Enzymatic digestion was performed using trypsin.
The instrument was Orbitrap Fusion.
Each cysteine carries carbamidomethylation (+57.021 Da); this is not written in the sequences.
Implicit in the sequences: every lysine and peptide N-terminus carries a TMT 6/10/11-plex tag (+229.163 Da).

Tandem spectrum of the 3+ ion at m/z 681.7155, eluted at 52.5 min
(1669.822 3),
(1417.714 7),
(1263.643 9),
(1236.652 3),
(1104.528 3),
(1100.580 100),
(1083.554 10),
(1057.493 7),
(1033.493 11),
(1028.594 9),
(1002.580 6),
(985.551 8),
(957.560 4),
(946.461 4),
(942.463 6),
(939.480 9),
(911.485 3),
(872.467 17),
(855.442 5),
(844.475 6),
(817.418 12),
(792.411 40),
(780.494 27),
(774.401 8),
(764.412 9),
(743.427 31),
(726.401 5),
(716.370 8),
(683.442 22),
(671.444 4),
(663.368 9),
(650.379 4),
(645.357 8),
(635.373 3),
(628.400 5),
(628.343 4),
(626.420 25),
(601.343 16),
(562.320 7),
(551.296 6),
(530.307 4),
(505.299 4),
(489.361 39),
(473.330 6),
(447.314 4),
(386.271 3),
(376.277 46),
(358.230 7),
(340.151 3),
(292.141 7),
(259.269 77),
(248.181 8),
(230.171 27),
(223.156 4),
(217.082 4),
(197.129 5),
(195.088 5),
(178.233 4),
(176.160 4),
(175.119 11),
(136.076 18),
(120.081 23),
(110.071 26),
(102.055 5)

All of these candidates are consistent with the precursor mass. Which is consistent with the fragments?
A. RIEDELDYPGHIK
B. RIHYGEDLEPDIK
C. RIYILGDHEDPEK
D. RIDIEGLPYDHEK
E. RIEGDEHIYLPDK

Which one? A, RIEDELDYPGHIK.

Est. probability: 99%
Explained peaks:
- 1100.580: b(7)
- 376.277: y(1)
- 489.361: y(2)
- 743.427: b(4)
- 780.494: y(5)
- 230.171: cleaved tag
- 110.071: imm(H)
- 626.420: y(3)
- 683.442: y(4)
- 136.076: imm(Y)
- 872.467: b(5)
- 1083.554: b(7)-NH3
- 1263.643: b(8)
- 985.551: b(6)
- 292.141: int. PGH
- 1417.714: b(10)
- 844.475: a(5)
- 855.442: b(5)-NH3
- 726.401: b(4)-NH3
- 628.400: b(3)
- 102.055: imm(E)
- 195.088: int. GH
- 957.560: a(6)
- 386.271: b(1)